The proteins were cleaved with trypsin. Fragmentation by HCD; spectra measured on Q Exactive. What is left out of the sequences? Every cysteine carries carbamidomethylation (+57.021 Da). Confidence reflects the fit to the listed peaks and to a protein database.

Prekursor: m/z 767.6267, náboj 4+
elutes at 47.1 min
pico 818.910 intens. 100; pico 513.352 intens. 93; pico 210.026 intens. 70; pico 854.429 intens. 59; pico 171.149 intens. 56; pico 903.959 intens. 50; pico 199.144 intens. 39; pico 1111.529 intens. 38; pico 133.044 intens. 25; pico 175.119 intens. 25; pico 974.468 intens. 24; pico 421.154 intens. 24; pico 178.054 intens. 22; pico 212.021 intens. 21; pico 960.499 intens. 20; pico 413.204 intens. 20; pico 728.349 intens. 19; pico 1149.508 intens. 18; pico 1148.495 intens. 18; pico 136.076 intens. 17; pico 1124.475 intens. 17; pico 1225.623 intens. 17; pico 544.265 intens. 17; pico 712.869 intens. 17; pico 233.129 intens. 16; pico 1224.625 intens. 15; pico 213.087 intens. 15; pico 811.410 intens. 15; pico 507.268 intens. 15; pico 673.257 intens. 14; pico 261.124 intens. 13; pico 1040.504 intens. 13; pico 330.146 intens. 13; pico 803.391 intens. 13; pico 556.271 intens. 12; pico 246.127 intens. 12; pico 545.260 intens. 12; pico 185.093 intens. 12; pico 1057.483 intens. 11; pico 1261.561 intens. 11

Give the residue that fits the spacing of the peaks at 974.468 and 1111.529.
Measured gap 137.061 versus residue mass 137.059: a match to histidine (H).

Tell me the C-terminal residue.
R = arginine.

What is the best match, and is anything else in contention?
VVETDPSPYCIVAPDTVIHCEGDPIKR
Estimated confidence: almost certain

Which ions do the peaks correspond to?
133.044: imm C(cam) | 136.076: imm Y | 171.149: a2 | 175.119: y1 | 185.093: PS internal | 199.144: b2 | 213.087: DP internal | 233.129: PY-CO internal | 261.124: PY internal | 413.204: PDTV internal | 421.154: PYC internal | 513.352: y4 | 544.265: b5 | 556.271: y9²⁺ | 712.869: y12²⁺ | 728.349: b7 | 818.910: y14²⁺ | 854.429: y15²⁺ | 903.959: y16²⁺ | 960.499: y17²⁺ | 974.468: y8 | 1040.504: y18²⁺ | 1111.529: y9 | 1148.495: b10 | 1149.508: b10 isotope | 1224.625: y10 | 1225.623: y10 isotope | 1261.561: b11

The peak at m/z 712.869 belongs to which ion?
The peak at m/z 712.869 comes from y12²⁺, that is, the last 12 residues (TVIHCEGDPIKR), charge 2+.

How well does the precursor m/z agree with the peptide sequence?
Theoretical m/z 767.6270; mass error -0.4 ppm.